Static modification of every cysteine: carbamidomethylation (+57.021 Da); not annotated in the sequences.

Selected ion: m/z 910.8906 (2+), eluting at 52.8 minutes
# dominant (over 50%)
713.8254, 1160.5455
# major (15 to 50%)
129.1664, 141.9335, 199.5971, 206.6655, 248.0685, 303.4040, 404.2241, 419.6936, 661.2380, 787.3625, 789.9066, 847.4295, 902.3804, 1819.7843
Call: SCFHENETFQHGATR 0.90
Bond coverage: 4 of 14 | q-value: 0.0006 | Measured neutral mass: 1819.767 Da
Ion assignments:
| m/z | ion |
|---|---|
| 404.2241 | y4 |
| 1160.5455 | y10 |
| 713.8254 | y12 2+ |
| 787.3625 | y13 2+ |
| 248.0685 | b2 |
| 661.2380 | b5 |
| 902.3804 | parent-NH3 2+ |

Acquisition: The sample is from Trichoplax sp. H2. The sample: material: whole animals. Peptides were produced with trypsin as the protease. Note that the data were acquired on Q Exactive with HCD fragmentation.